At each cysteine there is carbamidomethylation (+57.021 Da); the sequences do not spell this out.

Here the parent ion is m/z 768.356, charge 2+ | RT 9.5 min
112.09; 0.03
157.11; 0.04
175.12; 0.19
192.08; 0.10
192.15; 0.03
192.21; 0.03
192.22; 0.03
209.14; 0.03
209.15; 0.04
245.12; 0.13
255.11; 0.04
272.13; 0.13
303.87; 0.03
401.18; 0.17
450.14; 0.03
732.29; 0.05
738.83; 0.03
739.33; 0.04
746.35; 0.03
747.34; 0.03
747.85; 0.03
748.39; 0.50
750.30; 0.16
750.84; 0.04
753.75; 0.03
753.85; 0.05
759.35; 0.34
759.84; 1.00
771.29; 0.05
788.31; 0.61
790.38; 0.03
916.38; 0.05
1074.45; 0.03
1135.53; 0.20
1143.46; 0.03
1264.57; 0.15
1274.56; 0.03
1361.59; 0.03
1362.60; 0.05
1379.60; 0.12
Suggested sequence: RDEGSQDQTGSLSR (99%)
Modifications: none; Formula: C58H98N22O27; Calculated monoisotopic mass: 1534.6972 Da; Share of listed intensity explained: 81%; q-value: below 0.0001; Source protein: Rho guanine nucleotide exchange factor 17 (ARHGEF17, Q96PE2); Location: 936-949; Protein's organism: Homo sapiens; Stretches of unproven order: G4-D7, T9-G10, S11-L12
Fragment ions:
mz,ion
175.12,y1
748.39,y7
1135.53,y11
1264.57,y12
1379.60,y13
272.13,b2
401.18,b3
788.31,b7
916.38,b8
1074.45,b10
1274.56,b12
1361.59,b13
157.11,y1-H2O
245.12,y2-NH3
255.11,b2-NH3
771.29,b7-NH3
1143.46,b11-H2O
759.35,precursor-H2O^2
759.84,precursor-NH3^2
112.09,immonium R-NH3

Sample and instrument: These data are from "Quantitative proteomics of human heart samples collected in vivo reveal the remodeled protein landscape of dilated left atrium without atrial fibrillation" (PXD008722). The sample is from Homo sapiens. Experimental condition: material: right atrium biopsy; clinical group: mitral valve regurgitation; fraction: 5. Proteins were subjected to digestion with trypsin. Instrument = Q Exactive; fragmentation = HCD.